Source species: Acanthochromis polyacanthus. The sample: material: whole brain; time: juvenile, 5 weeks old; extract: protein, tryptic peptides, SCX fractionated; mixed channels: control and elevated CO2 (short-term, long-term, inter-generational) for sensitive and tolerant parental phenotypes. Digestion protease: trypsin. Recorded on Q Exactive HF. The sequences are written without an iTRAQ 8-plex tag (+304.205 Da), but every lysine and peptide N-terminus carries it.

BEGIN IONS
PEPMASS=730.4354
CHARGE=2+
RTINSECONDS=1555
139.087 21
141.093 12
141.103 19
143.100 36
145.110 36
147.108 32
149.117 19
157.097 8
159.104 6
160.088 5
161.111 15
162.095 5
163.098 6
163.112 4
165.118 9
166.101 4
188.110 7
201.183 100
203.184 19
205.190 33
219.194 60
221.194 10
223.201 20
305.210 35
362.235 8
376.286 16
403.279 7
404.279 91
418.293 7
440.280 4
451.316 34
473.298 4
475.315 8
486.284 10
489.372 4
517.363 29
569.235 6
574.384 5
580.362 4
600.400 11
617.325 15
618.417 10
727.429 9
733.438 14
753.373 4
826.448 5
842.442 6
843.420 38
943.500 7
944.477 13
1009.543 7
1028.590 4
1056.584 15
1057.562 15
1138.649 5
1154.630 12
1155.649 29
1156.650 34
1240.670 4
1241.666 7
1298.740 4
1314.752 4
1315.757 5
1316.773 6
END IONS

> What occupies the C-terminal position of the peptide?
Lysine (K)

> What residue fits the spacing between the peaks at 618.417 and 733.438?
The spacing comes out at 115.021. That corresponds to aspartate (D), residue mass 115.027.

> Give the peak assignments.
  451.32 y1 +K
  580.36 y2 +E
  727.43 y3 +F
  943.50 y5 +TD
  1056.58 y6 +L
  404.28 b1 +V
  517.36 b2 +L
  618.42 b3 +T
  733.44 b4 +D
  1009.54 b6 +FE
  600.40 b3-H2O
  376.29 a1
  489.37 a2
  305.21 cleaved tag

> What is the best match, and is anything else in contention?
VLTDFEK (prob. 99%)

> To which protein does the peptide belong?
Splicing factor 3a, subunit 3 (A0A3Q1G3E8), residues 213 to 219.

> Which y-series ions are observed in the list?
y1, y2, y3, y5 and y6.